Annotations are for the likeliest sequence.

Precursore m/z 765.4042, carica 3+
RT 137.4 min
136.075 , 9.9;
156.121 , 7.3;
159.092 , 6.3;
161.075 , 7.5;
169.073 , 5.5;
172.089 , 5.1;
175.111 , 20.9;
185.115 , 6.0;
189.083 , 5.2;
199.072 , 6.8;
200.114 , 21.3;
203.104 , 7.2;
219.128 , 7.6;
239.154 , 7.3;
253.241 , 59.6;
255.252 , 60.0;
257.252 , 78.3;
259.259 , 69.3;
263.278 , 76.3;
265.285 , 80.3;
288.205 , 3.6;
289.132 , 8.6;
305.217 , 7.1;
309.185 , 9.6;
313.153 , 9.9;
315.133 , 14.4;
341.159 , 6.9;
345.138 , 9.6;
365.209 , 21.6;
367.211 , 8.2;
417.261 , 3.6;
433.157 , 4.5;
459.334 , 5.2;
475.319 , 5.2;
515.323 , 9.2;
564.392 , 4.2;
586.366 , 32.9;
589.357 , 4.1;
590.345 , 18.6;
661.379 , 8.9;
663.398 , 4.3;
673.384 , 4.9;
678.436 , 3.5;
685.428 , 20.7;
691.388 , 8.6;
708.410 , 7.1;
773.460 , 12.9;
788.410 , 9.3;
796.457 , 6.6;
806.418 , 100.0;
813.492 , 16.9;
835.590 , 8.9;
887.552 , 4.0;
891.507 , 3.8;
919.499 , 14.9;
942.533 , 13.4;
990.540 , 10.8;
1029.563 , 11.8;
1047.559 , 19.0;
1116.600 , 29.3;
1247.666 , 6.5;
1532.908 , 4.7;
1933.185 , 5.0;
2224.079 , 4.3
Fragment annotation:
288.205  y2 +LR
515.323  y4 +QV
586.366  y5 +A
685.428  y6 +V
813.492  y7 +Q
942.533  y8 +E
1029.563  y9 +S
1116.600  y10 +S
475.319  b2 +[TMTpro]-IG
590.345  b3 +D
691.388  b4 +T
806.418  b5 +D
919.499  b6 +L
990.540  b7 +A
1047.559  b8 +G
796.457  y7-17
673.384  b4-18
788.410  b5-18
663.398  a4
891.507  a6
345.138  internal SEQ
What it could be:
1. [TMTpro]-IGDTDLAGMSSEQVAQVLR, almost certain
Elemental formula: C90[13C]7H165N25[15N]2O34S | Intensity explained: 33% | Cleavages seen: 15 of 18 | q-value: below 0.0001 | Species: Cricetulus griseus | Residues whose order the peaks leave open: I1-G2, Q16-V17, L18-R19

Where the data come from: The sample originates from Cricetulus griseus. The sample: run type: fraction series; strain: CHO-K1 GS; material: cells; extract: tryptic peptides, high pH reversed-phase fraction; fraction: fraction 3. Enzyme used for proteolysis: trypsin. Analysis was carried out on timsTOF Pro.